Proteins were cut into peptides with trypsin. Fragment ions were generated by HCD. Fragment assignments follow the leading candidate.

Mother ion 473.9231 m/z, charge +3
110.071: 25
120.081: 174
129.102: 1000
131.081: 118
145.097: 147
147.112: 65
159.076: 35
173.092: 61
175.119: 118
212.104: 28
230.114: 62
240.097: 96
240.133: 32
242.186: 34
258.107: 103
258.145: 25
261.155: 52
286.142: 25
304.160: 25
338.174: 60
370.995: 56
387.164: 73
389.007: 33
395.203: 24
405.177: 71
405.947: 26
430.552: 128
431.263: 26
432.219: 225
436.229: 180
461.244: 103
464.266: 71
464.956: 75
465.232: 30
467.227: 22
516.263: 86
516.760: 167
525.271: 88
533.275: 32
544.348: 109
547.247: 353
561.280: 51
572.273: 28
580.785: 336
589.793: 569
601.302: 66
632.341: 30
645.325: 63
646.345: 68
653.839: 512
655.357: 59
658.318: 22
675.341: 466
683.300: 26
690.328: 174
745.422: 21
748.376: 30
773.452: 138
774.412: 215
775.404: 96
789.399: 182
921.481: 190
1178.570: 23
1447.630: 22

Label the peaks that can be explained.
589.793 y9++, 653.839 y10++, 675.341 y5, 547.247 y4, 580.785 y9-H2O++, 432.219 y3, 774.412 y6, 921.481 y7, 436.229 y10+++, 120.081 immonium F, 516.760 y8-NH3++, 175.119 y1, 461.244 y7++, 258.107 internal-EQ, 240.097 internal-EQ-H2O, 525.271 y8++, 516.263 y8-H2O++, 387.164 internal-EQF-H2O, 405.177 internal-EQF, 645.325 y10-NH3++, 230.114 internal-EQ-CO, 338.174 y5++, 242.186 b2, 240.133 internal-KE-H2O, 533.275 internal-KEQF, 304.160 y2, 258.145 internal-KE, 1178.570 y9, 658.318 y5-NH3, 745.422 b6

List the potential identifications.
LKEQFVKDQER (prob. 99%)